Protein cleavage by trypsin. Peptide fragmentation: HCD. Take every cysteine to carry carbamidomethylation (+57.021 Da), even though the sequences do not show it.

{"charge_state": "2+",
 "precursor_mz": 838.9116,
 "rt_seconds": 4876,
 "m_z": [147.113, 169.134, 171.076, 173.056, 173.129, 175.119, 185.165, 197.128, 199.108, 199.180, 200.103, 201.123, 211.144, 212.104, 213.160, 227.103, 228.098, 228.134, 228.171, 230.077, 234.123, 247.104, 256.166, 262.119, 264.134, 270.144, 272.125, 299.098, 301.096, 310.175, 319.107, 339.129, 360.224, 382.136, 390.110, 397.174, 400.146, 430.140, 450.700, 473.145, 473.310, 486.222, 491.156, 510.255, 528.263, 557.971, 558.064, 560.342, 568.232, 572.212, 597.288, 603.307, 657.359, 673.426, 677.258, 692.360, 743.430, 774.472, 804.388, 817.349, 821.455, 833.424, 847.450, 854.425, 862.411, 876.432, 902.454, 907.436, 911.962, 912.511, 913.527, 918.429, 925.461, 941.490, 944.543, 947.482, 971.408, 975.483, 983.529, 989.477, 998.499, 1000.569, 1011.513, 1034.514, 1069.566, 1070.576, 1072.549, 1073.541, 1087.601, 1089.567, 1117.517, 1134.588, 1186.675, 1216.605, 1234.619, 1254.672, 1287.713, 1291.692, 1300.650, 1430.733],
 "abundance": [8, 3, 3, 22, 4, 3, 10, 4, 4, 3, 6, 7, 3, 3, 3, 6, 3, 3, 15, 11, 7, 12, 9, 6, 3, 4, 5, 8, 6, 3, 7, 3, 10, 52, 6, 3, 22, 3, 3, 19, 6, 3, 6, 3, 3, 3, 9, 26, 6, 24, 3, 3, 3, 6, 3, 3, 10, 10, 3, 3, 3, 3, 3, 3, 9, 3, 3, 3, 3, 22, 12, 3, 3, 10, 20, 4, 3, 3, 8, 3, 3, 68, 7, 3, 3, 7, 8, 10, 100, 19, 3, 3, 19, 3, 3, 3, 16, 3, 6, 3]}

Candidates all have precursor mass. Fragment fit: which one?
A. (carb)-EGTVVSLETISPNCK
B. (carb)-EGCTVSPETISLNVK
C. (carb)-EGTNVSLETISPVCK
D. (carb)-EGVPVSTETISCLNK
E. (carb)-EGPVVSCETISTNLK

B fits best.

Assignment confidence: near certain, 99%
Explained peaks:
y1: 147.11
y3: 360.22
y4: 473.31
y5: 560.34
y6: 673.43
y7: 774.47
y9: 1000.57
y10: 1087.60
y11: 1186.68
y12: 1287.71
b1: 173.06
b2: 230.08
b3: 390.11
b4: 491.16
b6: 677.26
y2-H2O: 228.17
y10-NH3: 1070.58
y13-NH3: 1430.73
b4-H2O: 473.15
b5-H2O: 572.21
internal TV-CO: 173.13
internal PE-CO: 199.11
internal TV: 201.12
internal PE: 227.10
internal LN: 228.13
internal GCT-H2O: 301.10
internal GCT: 319.11
internal PETIS: 528.26